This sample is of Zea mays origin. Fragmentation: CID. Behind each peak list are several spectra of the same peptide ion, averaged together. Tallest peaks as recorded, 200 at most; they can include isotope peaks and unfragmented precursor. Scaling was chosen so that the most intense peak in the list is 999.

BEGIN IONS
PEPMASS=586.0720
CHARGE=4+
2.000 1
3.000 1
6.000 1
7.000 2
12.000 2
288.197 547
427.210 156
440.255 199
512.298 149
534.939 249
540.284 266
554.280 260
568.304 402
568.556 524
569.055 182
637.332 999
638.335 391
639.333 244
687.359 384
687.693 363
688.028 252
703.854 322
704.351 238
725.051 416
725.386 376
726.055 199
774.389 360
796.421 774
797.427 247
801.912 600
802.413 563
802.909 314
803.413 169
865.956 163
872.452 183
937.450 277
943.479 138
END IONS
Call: APLESLKPVEGLGIYHPHDIR
Assignment confidence: 0.99
Elemental formula: C107H169N29O30 | Theoretical neutral mass: 2340.2590 Da | Matched intensity: 81% | Backbone bonds with an ion: 12 of 20 | Order not shown by the fragments: E4-L6, P8-V9, E10-L12, G13-I14, H18-D19, I20-R21
Fragment assignments: y2+ 288.197; y4+ 540.284; y5+ 637.332; y6+ 774.389; y7+ 937.450; y9++ 554.280; y12++ 703.854; y14++ 801.912; y14+++ 534.939; y15++ 865.956; y18+++ 687.359; y19+++ 725.051; y20++++ 568.304; int. PLES 427.210; y20++++ isotope 568.556; y5+ isotope 638.335; y5+ 2nd isotope 639.333; y18+++ isotope 687.693; y18+++ 2nd isotope 688.028; y12++ isotope 704.351; y19+++ isotope 725.386; y14++ isotope 802.413; y14++ 2nd isotope 802.909; y14++ 3rd isotope 803.413